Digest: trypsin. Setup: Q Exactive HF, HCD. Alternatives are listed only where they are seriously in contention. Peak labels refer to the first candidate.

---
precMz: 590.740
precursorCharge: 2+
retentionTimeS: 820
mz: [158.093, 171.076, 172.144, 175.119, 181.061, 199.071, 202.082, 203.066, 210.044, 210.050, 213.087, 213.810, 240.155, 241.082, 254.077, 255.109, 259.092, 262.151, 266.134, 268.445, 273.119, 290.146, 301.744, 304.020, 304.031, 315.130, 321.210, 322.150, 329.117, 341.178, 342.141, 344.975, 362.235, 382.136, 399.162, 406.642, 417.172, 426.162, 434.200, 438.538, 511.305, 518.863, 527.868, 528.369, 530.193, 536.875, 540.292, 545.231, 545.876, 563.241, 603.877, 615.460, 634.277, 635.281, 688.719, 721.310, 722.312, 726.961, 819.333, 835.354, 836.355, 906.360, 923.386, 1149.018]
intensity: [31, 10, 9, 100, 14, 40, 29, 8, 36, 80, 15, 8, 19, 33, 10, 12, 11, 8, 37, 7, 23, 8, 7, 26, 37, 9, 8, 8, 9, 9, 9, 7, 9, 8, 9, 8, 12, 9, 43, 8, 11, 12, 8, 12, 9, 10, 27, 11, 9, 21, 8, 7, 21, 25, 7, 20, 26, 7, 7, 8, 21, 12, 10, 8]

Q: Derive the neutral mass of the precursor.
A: M = (m/z − 1.00728) × 2 = 1179.465 Da.

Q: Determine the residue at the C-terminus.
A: Arginine (R).

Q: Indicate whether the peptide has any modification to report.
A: Yes, the peptide has acetylation on the N-terminus.

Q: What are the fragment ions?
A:
175.119 y1 +R
290.146 y2 +D
434.200 y4 +GS
563.241 y5 +E
634.277 y6 +A
721.310 y7 +S
835.354 y8 +N
259.092 b2 +(ac)-SE
158.093 y1-NH3
273.119 y2-NH3
417.172 y4-NH3
545.231 y5-H2O
241.082 b2-H2O

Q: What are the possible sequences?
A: (ac)-SESNSAEGSDR (confidence 0.99)

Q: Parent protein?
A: 2-hydroxyacyl-CoA lyase 1 (Hacl1, Q8CHM7), residues 2 to 12.

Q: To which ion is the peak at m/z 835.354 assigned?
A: The annotation at m/z 835.354 is y8, which stands for the last 8 residues (NSAEGSDR), charge 1+.